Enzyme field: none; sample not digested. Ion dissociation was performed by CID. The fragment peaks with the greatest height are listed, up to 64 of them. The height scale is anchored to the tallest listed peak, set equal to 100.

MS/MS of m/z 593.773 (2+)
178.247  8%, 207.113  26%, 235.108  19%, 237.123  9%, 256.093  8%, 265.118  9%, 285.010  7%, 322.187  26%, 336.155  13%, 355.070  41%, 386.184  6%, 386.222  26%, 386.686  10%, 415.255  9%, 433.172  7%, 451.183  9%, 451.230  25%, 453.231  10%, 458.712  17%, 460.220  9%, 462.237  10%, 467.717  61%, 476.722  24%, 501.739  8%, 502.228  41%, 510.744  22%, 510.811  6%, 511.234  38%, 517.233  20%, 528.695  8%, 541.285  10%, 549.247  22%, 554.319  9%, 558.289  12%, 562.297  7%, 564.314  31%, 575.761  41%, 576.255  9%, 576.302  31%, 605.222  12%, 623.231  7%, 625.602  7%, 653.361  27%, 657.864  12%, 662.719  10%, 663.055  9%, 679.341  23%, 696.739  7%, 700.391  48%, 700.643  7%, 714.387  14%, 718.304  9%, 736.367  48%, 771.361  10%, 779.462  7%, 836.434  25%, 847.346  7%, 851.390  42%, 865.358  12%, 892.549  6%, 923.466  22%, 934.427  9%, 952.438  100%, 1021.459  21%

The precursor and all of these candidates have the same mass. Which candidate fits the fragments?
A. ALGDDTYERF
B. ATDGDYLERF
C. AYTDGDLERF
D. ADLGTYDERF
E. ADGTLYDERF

C; AYTDGDLERF. Count the b and y ions that match: 5 for A, 7 for B, 15 for C, 5 for D and 5 for E.

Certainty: 99%
Ions assigned: 207.113: a2, 235.108: b2, 237.123: int(YT-CO), 265.118: int(YT), 322.187: y2, 336.155: b3, 433.172: b4-H2O, 451.183: b4, 451.230: y3, 467.717: y8-H2O 2+, 476.722: y8 2+, 502.228: b9-H2O 2+, 511.234: b9 2+, 549.247: y9-H2O 2+, 564.314: y4, 605.222: b6-H2O, 623.231: b6, 679.341: y5, 718.304: b7-H2O, 736.367: y6, 847.346: b8-H2O, 851.390: y7, 865.358: b8, 934.427: y8-H2O, 952.438: y8, 1021.459: b9